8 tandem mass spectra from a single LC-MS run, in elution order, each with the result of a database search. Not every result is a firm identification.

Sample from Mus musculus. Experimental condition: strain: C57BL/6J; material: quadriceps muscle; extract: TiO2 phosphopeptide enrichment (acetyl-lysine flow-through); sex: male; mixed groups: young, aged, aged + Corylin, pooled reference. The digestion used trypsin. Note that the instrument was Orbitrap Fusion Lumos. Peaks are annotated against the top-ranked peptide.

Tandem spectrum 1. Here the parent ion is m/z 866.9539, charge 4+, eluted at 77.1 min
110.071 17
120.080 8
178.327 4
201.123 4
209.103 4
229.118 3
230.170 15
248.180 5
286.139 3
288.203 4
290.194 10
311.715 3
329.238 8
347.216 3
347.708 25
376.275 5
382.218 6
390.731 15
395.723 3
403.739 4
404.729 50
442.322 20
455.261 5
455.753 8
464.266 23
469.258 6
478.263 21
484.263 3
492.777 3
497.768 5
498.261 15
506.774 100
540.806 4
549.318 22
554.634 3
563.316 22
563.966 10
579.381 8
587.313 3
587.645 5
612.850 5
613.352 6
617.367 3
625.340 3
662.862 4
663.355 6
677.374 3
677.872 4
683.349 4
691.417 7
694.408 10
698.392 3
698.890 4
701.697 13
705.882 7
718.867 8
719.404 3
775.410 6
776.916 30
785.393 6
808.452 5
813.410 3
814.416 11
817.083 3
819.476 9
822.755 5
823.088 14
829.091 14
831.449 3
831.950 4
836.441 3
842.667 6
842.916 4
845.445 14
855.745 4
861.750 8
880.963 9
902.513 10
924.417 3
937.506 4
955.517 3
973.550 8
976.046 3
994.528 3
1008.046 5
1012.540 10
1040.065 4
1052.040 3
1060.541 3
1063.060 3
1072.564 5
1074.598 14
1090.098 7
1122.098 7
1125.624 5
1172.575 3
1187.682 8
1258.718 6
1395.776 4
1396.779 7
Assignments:
691.417: y4
819.476: y5
1172.575: y8
329.238: b1
442.322: b2
579.381: b3
290.194: b3(2+)
694.408: b4
347.708: b4(2+)
808.452: b5
404.729: b5(2+)
955.517: b6
478.263: b6(2+)
1012.540: b7
506.774: b7(2+)
1125.624: b8
563.316: b8(2+)
612.850: b9(2+)
677.374: b10(2+)
705.882: b11(2+)
902.513: y6-H3PO4
973.550: y7-H3PO4
1074.598: y8-H3PO4
1187.682: y9-H3PO4
1258.718: y10-H3PO4
1395.776: y11-H3PO4
698.392: y11-H3PO4(2+)
395.723: b5-H2O(2+)
937.506: b6-H2O
469.258: b6-H2O(2+)
994.528: b7-H2O
497.768: b7-H2O(2+)
498.261: b7-NH3(2+)
201.123: int. TV
209.103: int. HA
229.118: int. VE
286.139: int. VEG
110.071: H immonium
120.080: F immonium
230.170: cleaved tag
613.352: b9(2+)+i
677.872: b10(2+)+i
698.890: y11-H3PO4(2+)+i
1396.779: y11-H3PO4+i
Peptide call: [TMT6plex]-VIHDNFGIVEGLM[Oxidation]TTVHAITAT[Phospho]QK[TMT6plex]TVD
Reliability: 0.95

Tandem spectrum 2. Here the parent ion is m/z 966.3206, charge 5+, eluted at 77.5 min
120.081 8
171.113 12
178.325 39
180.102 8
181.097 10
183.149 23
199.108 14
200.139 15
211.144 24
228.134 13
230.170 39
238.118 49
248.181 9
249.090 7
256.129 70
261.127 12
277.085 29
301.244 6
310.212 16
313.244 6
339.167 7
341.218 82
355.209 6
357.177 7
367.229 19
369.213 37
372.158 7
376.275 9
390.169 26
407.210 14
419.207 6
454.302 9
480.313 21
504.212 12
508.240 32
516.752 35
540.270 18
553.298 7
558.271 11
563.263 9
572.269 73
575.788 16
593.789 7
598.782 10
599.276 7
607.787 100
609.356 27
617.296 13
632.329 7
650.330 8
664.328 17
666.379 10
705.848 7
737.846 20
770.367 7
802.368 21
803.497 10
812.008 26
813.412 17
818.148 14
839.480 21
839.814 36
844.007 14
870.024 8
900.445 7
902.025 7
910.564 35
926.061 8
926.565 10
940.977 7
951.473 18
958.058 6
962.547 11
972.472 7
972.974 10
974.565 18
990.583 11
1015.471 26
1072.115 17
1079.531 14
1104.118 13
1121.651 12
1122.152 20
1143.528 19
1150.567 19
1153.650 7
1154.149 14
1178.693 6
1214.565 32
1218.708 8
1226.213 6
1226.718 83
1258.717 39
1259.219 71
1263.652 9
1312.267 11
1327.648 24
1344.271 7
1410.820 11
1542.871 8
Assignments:
419.207: y3
974.565: y6
844.007: y10(2+)
958.058: y12(2+)
1104.118: y14(2+)
1153.650: y15(2+)
1258.717: y17(2+)
839.480: y17(3+)
367.229: b1
480.313: b2
609.356: b3
666.379: b4
737.846: b11(2+)
802.368: b12(2+)
972.472: b15(2+)
355.209: y3-CH4SO
910.564: y6-CH4SO
812.008: y10-CH4SO(2+)
926.061: y12-CH4SO(2+)
1072.115: y14-CH4SO(2+)
1121.651: y15-CH4SO(2+)
1226.718: y17-CH4SO(2+)
230.170: cleaved tag
839.814: y17(3+)+i
926.565: y12-CH4SO(2+)+i
972.974: b15(2+)+i
1122.152: y15-CH4SO(2+)+i
1154.149: y15(2+)+i
1259.219: y17(2+)+i
Peptide call: [TMT6plex]-HLEGMSDQAIM[Dioxidation]ELNLPTGIPIVYELDQNLK[TMT6plex]PTK[TMT6plex]PM[Oxidation]R
Reliability: 0.20
Alternative assignments: [TMT6plex]-HLEGM[Dioxidation]SDQAIMELNLPTGIPIVYELDQNLK[TMT6plex]PTK[TMT6plex]PM[Oxidation]R, 0.15
The peaks do not settle the modification site.

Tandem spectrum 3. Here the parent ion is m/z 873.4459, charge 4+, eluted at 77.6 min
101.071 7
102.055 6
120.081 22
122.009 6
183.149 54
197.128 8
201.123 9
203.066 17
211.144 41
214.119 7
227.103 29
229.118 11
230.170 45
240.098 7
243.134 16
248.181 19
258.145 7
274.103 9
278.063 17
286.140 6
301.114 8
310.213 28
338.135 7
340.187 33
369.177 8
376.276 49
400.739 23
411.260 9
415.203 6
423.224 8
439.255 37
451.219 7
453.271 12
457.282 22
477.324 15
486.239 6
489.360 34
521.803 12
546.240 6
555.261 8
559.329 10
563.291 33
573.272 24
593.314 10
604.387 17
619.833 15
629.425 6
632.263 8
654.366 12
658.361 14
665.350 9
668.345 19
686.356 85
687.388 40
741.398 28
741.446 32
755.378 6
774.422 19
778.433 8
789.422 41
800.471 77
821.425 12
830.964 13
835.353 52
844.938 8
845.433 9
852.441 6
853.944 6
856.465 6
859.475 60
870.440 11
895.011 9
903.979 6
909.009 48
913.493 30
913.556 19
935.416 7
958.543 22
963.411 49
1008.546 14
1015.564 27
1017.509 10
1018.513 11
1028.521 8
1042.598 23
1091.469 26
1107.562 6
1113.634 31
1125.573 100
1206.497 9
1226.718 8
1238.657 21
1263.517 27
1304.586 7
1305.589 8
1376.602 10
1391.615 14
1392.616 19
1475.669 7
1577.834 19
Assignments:
376.276: y1
687.388: b4
800.471: b5
913.556: b6
1042.598: b7
1392.616: y9-CH4SO
101.071: Q immonium
102.055: E immonium
230.170: cleaved tag
Peptide call: [TMT6plex]-TQVELLEPPTPELK[TMT6plex]RTLDS[Phospho]M[Oxidation]NS[Phospho]K[TMT6plex] via the M+1 peak
Reliability: 0.25
Alternative assignments: [TMT6plex]-TQVELLEPPT[Phospho]PELK[TMT6plex]RTLDS[Phospho]M[Oxidation]NSK[TMT6plex] via the M+1 peak, 0.10; [TMT6plex]-TQVELLEPPT[Phospho]PELK[TMT6plex]RTLDSM[Oxidation]NS[Phospho]K[TMT6plex] via the M+1 peak, 0.10; [TMT6plex]-TQVELLEPPTPELK[TMT6plex]RT[Phospho]LDS[Phospho]M[Oxidation]N[Deamidated]SK[TMT6plex], 0.10

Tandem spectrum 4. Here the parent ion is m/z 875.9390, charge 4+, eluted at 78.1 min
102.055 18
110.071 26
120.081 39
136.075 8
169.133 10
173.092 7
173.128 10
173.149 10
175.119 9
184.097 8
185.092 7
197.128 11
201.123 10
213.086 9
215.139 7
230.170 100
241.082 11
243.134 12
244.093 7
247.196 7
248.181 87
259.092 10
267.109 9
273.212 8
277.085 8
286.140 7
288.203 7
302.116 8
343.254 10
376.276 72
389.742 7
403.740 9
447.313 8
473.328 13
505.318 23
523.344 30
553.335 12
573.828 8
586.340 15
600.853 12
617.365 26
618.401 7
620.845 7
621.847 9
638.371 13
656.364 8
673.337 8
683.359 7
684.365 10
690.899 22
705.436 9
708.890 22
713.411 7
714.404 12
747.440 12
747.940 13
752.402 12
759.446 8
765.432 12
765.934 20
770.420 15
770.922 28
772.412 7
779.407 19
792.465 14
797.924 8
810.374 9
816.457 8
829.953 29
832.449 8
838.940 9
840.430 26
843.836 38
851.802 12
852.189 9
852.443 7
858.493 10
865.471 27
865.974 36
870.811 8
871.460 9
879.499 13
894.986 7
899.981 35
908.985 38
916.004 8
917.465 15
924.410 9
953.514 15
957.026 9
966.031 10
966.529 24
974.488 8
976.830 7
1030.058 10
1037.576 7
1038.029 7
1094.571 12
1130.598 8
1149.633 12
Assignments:
376.276: y1
505.318: y2
618.401: y3
705.436: y4
792.465: y5
879.499: y6
966.529: y7
1037.576: y8
620.845: b6(2+)
656.364: b7(2+)
770.420: b9(2+)
102.055: E immonium
120.081: F immonium
136.075: Y immonium
230.170: cleaved tag
770.922: b9(2+)+i
Peptide call: [TMT6plex]-EK[TMT6plex]LC[Methylthio]YVALDFEQEM[Oxidation]ATAASSSSLEK[TMT6plex] via the M+1 peak
Reliability: 0.55
Alternative assignments: [TMT6plex]-EK[TMT6plex]LC[Methylthio]YVALDFEQ[Deamidated]EM[Oxidation]ATAASSSSLEK[TMT6plex], 0.35
Deamidation and a 13C precursor both add about 1 Da.

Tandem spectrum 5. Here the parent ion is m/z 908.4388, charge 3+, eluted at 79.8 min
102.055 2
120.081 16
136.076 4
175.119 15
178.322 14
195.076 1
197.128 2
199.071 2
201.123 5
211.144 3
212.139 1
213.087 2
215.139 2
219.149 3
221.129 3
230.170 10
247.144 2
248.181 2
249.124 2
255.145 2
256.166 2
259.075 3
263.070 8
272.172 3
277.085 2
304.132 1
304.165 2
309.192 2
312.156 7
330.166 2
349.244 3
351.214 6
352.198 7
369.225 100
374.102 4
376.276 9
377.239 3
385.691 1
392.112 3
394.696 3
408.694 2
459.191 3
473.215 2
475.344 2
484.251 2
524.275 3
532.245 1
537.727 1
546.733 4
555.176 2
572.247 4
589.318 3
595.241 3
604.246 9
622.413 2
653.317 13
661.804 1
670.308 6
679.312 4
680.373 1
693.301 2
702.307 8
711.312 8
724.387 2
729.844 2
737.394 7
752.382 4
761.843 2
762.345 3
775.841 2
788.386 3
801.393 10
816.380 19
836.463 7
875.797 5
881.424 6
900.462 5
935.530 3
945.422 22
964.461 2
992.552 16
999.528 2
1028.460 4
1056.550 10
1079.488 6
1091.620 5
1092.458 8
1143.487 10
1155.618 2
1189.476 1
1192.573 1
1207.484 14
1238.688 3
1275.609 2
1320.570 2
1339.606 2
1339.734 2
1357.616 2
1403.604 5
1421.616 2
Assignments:
175.119: y1
272.172: y2
369.225: y3
484.251: y4
801.393: y7
900.462: y8
999.528: y9
1056.550: y10
1155.618: y11
377.239: b1
1092.458: b6
1207.484: b7
1320.570: b8
1421.616: b9
255.145: y2-NH3
351.214: y3-H2O
352.198: y3-NH3
680.373: y6-CH4SO
737.394: y7-CH4SO
836.463: y8-CH4SO
935.530: y9-CH4SO
992.552: y10-CH4SO
1091.620: y11-CH4SO
1238.688: y12-CH4SO
1339.734: y13-CH4SO
1189.476: b7-H2O
1403.604: b9-H2O
349.244: a1
256.166: int. VGV
304.132: int. VGM[Oxidation]
304.165: int. FVG
312.156: int. DLT-H2O
330.166: int. DLT
102.055: E immonium
120.081: F immonium
136.076: Y immonium
230.170: cleaved tag
Peptide call: [TMT6plex]-FM[Dioxidation]EYEMDLTFVGVVGM[Oxidation]LDPPR
Reliability: 0.65
Alternative assignments: [TMT6plex]-FMEYEM[Dioxidation]DLTFVGVVGM[Oxidation]LDPPR, 0.25
The peaks do not settle the modification site.

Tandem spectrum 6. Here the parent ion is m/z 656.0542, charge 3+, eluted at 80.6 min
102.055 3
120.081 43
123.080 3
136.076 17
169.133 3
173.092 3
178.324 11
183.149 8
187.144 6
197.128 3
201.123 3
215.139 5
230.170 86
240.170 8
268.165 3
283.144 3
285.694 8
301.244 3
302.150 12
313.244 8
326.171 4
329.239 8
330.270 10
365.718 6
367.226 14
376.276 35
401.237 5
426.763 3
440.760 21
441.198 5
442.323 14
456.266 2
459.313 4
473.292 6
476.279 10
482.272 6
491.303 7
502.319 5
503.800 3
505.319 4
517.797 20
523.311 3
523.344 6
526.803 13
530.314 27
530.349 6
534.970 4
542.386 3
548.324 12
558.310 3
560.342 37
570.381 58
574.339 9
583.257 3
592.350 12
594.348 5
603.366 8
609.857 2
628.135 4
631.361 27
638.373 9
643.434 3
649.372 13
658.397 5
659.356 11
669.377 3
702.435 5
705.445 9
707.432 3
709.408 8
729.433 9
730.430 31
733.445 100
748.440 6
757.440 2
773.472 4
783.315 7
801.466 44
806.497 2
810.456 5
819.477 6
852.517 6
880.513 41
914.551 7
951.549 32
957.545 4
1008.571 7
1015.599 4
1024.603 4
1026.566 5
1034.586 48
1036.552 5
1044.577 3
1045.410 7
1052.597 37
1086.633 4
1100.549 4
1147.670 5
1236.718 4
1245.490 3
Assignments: none
Peptide call: no peptide assigned

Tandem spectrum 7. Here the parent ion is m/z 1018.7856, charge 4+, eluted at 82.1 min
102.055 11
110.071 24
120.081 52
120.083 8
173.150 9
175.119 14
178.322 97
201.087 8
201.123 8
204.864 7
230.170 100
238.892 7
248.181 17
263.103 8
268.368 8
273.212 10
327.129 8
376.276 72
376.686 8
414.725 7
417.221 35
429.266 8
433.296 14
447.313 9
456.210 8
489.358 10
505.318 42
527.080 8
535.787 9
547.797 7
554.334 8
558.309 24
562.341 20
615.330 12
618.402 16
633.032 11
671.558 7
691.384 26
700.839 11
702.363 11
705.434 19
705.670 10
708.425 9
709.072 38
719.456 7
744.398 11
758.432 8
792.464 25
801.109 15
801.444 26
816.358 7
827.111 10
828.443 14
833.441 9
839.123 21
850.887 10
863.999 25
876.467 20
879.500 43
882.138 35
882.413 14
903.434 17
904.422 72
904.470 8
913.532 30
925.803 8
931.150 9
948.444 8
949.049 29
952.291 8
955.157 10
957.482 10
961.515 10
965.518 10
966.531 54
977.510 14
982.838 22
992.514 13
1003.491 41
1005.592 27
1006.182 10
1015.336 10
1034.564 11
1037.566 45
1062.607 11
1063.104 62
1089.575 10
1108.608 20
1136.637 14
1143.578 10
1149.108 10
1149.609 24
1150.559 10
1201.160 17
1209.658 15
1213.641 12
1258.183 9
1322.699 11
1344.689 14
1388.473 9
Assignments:
376.276: y1
505.318: y2
618.402: y3
705.434: y4
792.464: y5
879.500: y6
966.531: y7
1037.566: y8
1108.608: y9
1209.658: y10
863.999: b8(2+)
913.532: b9(2+)
949.049: b10(2+)
633.032: b10(3+)
1005.592: b11(2+)
1063.104: b12(2+)
709.072: b12(3+)
1136.637: b13(2+)
1201.160: b14(2+)
801.109: b14(3+)
1258.183: b15(2+)
839.123: b15(3+)
1322.699: b16(2+)
882.138: b16(3+)
931.150: b17(3+)
102.055: E immonium
120.081: F immonium
230.170: cleaved tag
801.444: b14(3+)+i
Peptide call: [TMT6plex]-DIK[TMT6plex]EK[TMT6plex]LC[Methylthio]YVALDFENEM[Oxidation]ATAASSSSLEK[TMT6plex] via the M+1 peak
Reliability: 0.98

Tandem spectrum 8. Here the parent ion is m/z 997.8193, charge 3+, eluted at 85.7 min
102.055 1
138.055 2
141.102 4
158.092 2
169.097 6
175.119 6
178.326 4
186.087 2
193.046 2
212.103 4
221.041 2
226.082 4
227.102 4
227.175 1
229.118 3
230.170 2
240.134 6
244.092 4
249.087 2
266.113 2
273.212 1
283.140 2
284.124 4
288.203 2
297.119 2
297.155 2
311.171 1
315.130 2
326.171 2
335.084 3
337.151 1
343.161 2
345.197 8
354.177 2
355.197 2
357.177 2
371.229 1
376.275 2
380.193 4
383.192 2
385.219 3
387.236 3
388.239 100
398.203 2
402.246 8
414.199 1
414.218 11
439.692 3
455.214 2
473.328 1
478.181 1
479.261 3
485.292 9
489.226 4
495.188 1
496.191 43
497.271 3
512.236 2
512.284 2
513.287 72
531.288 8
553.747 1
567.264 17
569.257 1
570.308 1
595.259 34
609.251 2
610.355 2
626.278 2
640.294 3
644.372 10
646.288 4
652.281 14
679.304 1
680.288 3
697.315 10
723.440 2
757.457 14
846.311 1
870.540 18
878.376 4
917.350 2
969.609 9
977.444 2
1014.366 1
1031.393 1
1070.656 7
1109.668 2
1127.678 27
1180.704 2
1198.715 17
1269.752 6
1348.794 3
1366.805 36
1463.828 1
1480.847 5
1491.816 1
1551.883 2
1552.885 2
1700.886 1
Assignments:
175.119: y1
288.203: y2
402.246: y3
531.288: y4
644.372: y5
757.457: y6
870.540: y7
969.609: y8
1070.656: y9
1127.678: y10
1198.715: y11
1269.752: y12
1366.805: y13
1480.847: y14
1551.883: y15
1700.886: y16
345.197: b1
496.191: b2
595.259: b3
652.281: b4
878.376: b6
977.444: b7
158.092: y1-NH3
385.219: y3-NH3
1109.668: y10-H2O
1180.704: y11-H2O
1348.794: y13-H2O
1463.828: y14-NH3
478.181: b2-H2O
567.264: a3
141.102: int. PA-CO
169.097: int. PA
186.087: int. NA
193.046: int. AC[Methylthio]-CO
212.103: int. NP
221.041: int. AC[Methylthio]
226.082: int. EN-H2O
227.102: int. PE
227.175: int. IL
229.118: int. EV
240.134: int. PAA
244.092: int. EN
266.113: int. GPE-H2O
283.140: int. ANP
284.124: int. GPE
297.119: int. ENA-H2O
297.155: int. PAAG
315.130: int. ENA
326.171: int. PEV
335.084: int. NAC[Methylthio]
343.161: int. VEN
354.177: int. ANPA
357.177: int. LEN
371.229: int. GTVI
383.192: int. VGPE
398.203: int. PAAGT
414.199: int. VENA
455.214: int. PEVE
497.271: int. PAAGTV
569.257: int. PEVEN
640.294: int. PEVENA
102.055: E immonium
230.170: cleaved tag
1552.885: y15+i
Peptide call: [TMT6plex]-DC[Trioxidation]VGPEVENAC[Methylthio]ANPAAGTVILLENLR
Reliability: 0.90